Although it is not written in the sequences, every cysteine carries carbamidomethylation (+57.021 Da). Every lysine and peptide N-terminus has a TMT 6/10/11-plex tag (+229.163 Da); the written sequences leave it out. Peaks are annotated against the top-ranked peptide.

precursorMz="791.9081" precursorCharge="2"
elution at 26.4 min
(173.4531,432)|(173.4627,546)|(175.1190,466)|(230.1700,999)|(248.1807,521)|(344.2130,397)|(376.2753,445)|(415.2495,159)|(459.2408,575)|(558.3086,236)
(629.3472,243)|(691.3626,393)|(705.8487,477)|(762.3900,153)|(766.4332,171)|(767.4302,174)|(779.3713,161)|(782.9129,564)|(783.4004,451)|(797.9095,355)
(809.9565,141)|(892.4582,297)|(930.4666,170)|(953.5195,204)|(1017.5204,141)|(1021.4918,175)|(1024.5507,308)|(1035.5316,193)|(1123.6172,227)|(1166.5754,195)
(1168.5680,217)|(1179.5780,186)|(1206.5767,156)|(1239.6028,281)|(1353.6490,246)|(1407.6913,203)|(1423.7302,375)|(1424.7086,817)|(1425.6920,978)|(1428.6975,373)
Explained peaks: 175.1190 is y1, 779.3713 is y7, 892.4582 is y8, 1021.4918 is y9, 1168.5680 is y10, 1239.6028 is y11, 344.2130 is b1, 415.2495 is b2, 691.3626 is b4, 1035.5316 is b8, 1166.5754 is b9, 1017.5204 is b8-H2O, 783.4004 is precursor-NH3^2+, 230.1700 is intact tag
Match: NAFEISGSMIER [very strong]
Mods: only the fixed ones
Calculated monoisotopic mass: 1581.8024 Da
Share of listed intensity explained: 33%
Bonds covered: 8 of 11
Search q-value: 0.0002
Source protein: Rho guanine nucleotide exchange factor 7 (ARHGEF7, Q14155)
Taxon: Homo sapiens
Residues the ladder does not order: S6-S8, I10-E11

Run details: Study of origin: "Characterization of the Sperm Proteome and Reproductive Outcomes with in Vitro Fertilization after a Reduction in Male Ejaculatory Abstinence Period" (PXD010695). The specimen is from Homo sapiens. The sample: material: sperm from semen; clinical group: normal. The proteins were cleaved with trypsin. Instrument: Orbitrap Fusion, HCD.